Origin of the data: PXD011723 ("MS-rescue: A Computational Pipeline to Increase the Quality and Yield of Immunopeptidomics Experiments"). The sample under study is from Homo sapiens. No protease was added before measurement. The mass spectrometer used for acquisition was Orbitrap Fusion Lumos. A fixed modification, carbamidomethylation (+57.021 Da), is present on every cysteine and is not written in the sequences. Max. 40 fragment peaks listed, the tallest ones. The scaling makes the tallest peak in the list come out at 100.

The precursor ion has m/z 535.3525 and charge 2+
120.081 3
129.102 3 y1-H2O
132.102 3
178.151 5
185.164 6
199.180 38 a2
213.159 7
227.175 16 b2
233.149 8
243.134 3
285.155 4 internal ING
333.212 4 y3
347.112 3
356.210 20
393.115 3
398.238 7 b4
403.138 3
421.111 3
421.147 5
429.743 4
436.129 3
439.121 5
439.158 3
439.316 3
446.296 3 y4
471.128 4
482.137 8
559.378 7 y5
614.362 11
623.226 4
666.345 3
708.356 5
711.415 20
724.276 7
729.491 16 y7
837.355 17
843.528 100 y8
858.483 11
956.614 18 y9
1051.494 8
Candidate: IINGIIISVK
Assignment confidence: 99%
Mods: none; Bond coverage: 7 of 9; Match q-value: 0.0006; Protein match: Voltage-gated hydrogen channel 1 (HVCN1, Q96D96); Location: 212-221; Taxon: Homo sapiens